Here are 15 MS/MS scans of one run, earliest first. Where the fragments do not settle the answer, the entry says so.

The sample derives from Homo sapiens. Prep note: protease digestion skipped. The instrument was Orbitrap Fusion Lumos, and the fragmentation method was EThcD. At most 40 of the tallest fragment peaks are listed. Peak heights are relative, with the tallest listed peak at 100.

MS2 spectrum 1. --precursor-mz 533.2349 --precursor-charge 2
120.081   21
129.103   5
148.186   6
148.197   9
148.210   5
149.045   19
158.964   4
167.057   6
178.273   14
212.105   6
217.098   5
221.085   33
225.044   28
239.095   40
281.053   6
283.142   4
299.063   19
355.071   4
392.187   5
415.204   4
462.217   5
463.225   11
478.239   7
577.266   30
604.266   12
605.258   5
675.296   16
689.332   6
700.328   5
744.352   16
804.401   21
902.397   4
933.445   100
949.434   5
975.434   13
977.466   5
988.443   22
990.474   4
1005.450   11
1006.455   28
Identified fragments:
m/z 478.239: y(4)
m/z 689.332: y(6)
m/z 462.217: z(4)
m/z 902.397: z(8)
m/z 605.258: c(5)
m/z 804.401: c(7)
m/z 933.445: c(8)
m/z 392.187: z(3)+1
m/z 463.225: z(4)+1
m/z 577.266: z(5)+1
m/z 604.266: c(5)-1
m/z 675.296: c(6)-1
m/z 283.142: int. PNA
m/z 120.081: immonium F
Best hit: FNDPNAKEM
Probability correct: 90%
Error: -4.2 ppm | Matched intensity: 44% | Source protein: Zinc finger RNA-binding protein (ZFR, Q96KR1)

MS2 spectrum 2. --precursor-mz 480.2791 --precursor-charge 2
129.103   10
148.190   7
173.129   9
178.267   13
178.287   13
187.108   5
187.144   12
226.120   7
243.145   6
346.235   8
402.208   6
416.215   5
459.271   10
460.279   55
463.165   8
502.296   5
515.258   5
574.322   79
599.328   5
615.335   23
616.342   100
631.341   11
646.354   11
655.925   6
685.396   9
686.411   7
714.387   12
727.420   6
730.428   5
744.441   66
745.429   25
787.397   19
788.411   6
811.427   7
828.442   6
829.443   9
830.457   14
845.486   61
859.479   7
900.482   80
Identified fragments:
m/z 646.354: y(6)
m/z 745.429: y(7)
m/z 459.271: z(4)
m/z 830.457: z(8)
m/z 727.420: b(7)
m/z 828.442: b(8)
m/z 502.296: c(5)
m/z 616.342: c(6)
m/z 744.441: c(7)
m/z 845.486: c(8)
m/z 829.443: y(8)-17
m/z 346.235: z(3)+1
m/z 460.279: z(4)+1
m/z 574.322: z(5)+1
m/z 631.341: z(6)+1
m/z 811.427: b(8)-17
m/z 615.335: c(6)-1
m/z 187.144: a(2)
m/z 243.145: int. NK
Best hit: LTVGNNKTL
Probability correct: 98%
Error: -1.1 ppm | Matched intensity: 68% | Source protein: Keratin, type I cytoskeletal 9 (KRT9, P35527)

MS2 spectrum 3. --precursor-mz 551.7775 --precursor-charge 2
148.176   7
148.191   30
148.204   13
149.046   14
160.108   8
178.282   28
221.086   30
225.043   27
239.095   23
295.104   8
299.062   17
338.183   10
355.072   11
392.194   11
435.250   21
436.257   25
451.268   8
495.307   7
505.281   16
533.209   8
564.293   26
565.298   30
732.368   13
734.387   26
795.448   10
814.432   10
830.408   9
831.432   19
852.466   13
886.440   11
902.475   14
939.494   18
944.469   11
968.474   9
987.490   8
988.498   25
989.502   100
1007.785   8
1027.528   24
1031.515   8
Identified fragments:
m/z 338.183: y(2)
m/z 451.268: y(3)
m/z 734.387: y(6)
m/z 831.432: y(7)
m/z 902.475: y(8)
m/z 435.250: z(3)
m/z 564.293: z(4)
m/z 436.257: z(3)+1
m/z 565.298: z(4)+1
Best hit: EAAPPGELYR
Probability correct: 98%
Error: -4.6 ppm | Matched intensity: 25% | Source protein: HIRA-interacting protein 3 (HIRIP3, Q9BW71)

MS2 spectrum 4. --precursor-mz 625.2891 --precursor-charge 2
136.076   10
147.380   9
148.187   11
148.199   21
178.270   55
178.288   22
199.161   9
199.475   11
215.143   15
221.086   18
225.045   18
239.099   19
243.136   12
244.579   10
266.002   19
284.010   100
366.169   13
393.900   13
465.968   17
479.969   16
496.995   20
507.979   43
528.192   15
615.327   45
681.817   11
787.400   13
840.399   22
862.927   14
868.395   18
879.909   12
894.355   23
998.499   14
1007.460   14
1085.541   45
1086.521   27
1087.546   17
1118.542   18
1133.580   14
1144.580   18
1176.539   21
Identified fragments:
m/z 366.169: y(3)
m/z 1007.460: y(9)
m/z 243.136: b(2)
m/z 787.400: c(7)
m/z 998.499: c(9)
m/z 1085.541: c(10)
m/z 615.327: c(5)-1
m/z 215.143: a(2)
m/z 136.076: immonium Y
Best hit: EIINENGNPSY
Probability correct: 95%
Error: +1.1 ppm | Matched intensity: 22% | Source protein: Thioredoxin domain-containing protein 12 (TXNDC12, O95881)

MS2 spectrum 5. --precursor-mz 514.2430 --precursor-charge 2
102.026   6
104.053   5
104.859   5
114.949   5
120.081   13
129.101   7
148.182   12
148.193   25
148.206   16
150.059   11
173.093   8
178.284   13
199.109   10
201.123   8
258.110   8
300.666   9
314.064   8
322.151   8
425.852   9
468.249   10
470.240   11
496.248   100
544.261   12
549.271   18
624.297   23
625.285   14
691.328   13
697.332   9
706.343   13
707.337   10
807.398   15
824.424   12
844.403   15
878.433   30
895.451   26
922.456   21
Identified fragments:
m/z 150.059: y(1)
m/z 549.271: y(5)
m/z 706.343: b(6)
m/z 807.398: b(7)
m/z 878.433: b(8)
m/z 496.248: c(4)
m/z 624.297: c(5)
m/z 824.424: c(7)
m/z 895.451: c(8)
m/z 173.093: int. TA
m/z 201.123: int. VT
m/z 258.110: int. EQ
m/z 104.053: immonium M
m/z 120.081: immonium F
Best hit: FTTEQVTAM
Probability correct: 85%
Next best: another sequence or form, probability 15%
Error: +2.2 ppm | Matched intensity: 54% | Source protein: Heat shock 70 kDa protein 4 (HSPA4, P34932)

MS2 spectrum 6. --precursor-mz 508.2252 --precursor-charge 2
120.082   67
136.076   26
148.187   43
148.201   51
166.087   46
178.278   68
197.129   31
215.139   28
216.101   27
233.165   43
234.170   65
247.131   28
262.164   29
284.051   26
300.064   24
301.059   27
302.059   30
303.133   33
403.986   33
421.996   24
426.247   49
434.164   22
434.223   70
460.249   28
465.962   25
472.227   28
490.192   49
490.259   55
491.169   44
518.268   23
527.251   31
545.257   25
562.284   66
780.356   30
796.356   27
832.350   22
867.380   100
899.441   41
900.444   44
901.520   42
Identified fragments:
m/z 166.087: y(1)
m/z 545.257: b(5)
m/z 434.223: c(4)
m/z 562.284: c(5)
m/z 780.356: c(7)
m/z 867.380: c(8)
m/z 527.251: b(5)-18
m/z 832.350: b(8)-18
m/z 215.139: a(2)
m/z 120.082: immonium F
Best hit: ELSSQMSSF
Probability correct: 70%
Next best: another sequence or form, probability 30%

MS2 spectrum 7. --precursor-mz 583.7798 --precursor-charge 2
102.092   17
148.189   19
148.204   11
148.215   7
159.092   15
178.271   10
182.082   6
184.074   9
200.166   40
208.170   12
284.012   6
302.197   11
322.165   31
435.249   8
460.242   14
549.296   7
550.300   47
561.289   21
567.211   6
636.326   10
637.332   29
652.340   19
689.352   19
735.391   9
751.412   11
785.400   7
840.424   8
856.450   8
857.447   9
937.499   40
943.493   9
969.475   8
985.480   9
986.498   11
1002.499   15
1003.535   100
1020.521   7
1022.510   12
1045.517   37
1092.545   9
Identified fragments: -
Best hit: unidentified

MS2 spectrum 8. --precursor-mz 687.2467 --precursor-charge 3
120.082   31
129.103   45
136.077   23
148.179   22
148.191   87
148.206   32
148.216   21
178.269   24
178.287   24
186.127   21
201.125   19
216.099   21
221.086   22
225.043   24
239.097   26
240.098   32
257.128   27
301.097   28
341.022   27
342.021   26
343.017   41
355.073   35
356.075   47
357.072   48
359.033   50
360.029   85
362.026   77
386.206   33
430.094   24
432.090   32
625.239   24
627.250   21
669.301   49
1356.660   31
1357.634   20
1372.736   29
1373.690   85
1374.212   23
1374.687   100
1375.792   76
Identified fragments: -
Best hit: none found

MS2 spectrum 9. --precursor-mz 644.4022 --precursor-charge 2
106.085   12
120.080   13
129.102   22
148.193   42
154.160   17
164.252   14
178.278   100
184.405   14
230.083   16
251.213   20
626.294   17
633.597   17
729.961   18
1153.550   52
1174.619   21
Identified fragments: -
Best hit: unidentified

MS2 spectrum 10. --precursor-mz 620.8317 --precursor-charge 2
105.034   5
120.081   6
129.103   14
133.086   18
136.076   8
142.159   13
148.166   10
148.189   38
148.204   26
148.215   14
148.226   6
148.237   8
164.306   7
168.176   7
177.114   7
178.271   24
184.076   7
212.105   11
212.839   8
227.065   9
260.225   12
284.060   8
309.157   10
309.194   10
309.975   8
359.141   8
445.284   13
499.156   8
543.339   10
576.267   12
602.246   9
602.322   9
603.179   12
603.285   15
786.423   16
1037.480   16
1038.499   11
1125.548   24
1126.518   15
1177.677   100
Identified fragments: -
Best hit: not identified

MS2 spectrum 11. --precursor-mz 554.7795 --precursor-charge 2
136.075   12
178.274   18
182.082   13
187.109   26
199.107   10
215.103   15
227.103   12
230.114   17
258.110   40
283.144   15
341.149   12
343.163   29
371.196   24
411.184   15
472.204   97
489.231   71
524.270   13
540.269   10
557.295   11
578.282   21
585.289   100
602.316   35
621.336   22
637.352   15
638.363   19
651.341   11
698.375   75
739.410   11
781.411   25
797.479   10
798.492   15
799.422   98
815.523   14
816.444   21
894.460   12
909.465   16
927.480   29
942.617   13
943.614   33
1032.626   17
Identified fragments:
m/z 182.082: y(1)
m/z 411.184: y(3)
m/z 524.270: y(4)
m/z 637.352: y(5)
m/z 894.460: y(7)
m/z 621.336: z(5)
m/z 215.103: b(2)
m/z 343.163: b(3)
m/z 472.204: b(4)
m/z 585.289: b(5)
m/z 698.375: b(6)
m/z 799.422: b(7)
m/z 927.480: b(8)
m/z 489.231: c(4)
m/z 602.316: c(5)
m/z 816.444: c(7)
m/z 781.411: b(7)-18
m/z 909.465: b(8)-18
m/z 187.109: a(2)
m/z 557.295: a(5)
m/z 230.114: int. TQ
m/z 258.110: int. QE
m/z 371.196: int. QEL
m/z 136.075: immonium Y
Best hit: DVQELLTQY
Probability correct: 99%
Error: -0.3 ppm | Matched intensity: 77% | Source protein: Signal recognition particle subunit SRP54 (SRP54, P61011)

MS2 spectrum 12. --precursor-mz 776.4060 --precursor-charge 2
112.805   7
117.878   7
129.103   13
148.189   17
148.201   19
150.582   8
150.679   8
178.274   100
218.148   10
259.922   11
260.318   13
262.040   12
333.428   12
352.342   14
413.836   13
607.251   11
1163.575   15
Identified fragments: -
Best hit: no confident match

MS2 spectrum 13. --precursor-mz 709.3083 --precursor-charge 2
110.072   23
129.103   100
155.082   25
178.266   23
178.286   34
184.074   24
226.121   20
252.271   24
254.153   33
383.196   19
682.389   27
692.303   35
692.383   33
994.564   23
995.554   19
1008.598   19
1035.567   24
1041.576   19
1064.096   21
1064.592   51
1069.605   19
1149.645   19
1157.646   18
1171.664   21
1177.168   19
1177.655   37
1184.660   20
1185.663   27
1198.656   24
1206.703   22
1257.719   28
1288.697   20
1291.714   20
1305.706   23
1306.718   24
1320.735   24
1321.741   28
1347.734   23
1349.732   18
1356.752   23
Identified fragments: -
Best hit: no peptide assigned

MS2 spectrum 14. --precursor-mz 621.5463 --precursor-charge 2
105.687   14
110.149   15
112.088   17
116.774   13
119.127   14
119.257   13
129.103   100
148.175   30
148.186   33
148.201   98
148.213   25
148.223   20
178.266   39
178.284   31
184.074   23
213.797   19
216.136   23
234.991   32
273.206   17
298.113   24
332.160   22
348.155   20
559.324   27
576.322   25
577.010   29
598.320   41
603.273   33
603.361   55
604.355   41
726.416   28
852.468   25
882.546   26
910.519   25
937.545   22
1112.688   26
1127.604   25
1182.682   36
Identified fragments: -
Best hit: no peptide assigned

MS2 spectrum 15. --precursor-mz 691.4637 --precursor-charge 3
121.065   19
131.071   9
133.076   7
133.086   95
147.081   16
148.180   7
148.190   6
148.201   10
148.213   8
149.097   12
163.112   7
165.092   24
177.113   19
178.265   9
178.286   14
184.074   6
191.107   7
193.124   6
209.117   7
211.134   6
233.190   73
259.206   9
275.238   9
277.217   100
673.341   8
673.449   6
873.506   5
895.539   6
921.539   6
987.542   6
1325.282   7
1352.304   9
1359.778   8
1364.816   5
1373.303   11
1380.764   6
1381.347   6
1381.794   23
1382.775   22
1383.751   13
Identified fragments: -
Best hit: no confident match